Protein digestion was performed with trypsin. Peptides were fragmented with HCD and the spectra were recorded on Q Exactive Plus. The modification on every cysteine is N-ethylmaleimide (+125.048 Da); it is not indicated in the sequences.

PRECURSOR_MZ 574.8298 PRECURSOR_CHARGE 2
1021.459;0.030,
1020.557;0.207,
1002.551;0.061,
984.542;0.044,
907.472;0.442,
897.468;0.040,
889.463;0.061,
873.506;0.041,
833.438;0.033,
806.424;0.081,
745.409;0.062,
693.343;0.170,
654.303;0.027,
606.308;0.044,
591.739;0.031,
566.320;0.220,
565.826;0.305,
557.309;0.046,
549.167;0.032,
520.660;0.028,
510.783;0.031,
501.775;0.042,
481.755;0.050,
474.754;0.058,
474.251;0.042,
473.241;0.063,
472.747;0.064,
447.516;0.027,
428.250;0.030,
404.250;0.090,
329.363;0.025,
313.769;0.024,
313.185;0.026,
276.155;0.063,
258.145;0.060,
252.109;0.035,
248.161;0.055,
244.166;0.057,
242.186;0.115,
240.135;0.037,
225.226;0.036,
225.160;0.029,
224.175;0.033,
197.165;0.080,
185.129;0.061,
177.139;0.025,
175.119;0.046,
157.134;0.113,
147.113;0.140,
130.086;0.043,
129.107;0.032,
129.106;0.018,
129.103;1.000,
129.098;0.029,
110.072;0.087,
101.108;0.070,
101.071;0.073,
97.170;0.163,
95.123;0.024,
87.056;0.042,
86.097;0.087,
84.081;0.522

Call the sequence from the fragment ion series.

The precursor at m/z 574.8298, charge 2+, has a neutral mass of 1147.645 Da.

y series, read from the C-terminus, beginning at water plus a proton (19.018):
y1 147.113: +128.095 = K
y2 276.155: +129.042 = E
y3 404.250: +128.095 = K
y5 606.308: +202.058 = a gap that fits A + M, or D + S (order open)
y6 693.343: +87.035 = S
y7 806.424: +113.081 = L/I
y8 907.472: +101.048 = T
y9 1020.557: +113.085 = L/I
Subtracting the last y ion from MH+: 128.10 = K

b ladder, starting at 1.007 for a proton, read from the N-terminus:
b2 242.186: +241.179 = a gap that fits K + L/I (order open)
b 745.409: +503.223 = residues left unassigned
b 873.506: +128.097 = K
b 1002.551: +129.045 = E
MH+ minus water minus the last b ion: 128.09 = K

Sequence with mass gaps: KLTLS(202.058 Da)KEK. Leu and Ile weigh the same, so both are written L.

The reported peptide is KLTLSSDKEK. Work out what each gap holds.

SD accounts for the 202.058 gap (calc. 202.059).
Its calculated mass is 1147.645 Da, and the precursor gives 1147.645.

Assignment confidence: 0.99
Fragment assignments: imm(K-NH3) = 84.081, imm(L/I) = 86.097, a1 = 101.108, y1-H2O = 129.103, y1-NH3 = 130.086, y1 = 147.113, b2-H2O = 224.175, b2-NH3 = 225.160, b2 = 242.186, y2-H2O = 258.145, y2 = 276.155, y3 = 404.250, b8-H2O++ = 428.250, b9++ = 501.775, y9++ = 510.783, p-H2O++ = 565.826, p-NH3++ = 566.320, y5 = 606.308, y6 = 693.343, b7 = 745.409, y7 = 806.424, b8 = 873.506, y8-H2O = 889.463, y8 = 907.472, b9-H2O = 984.542, b9 = 1002.551, y9 = 1020.557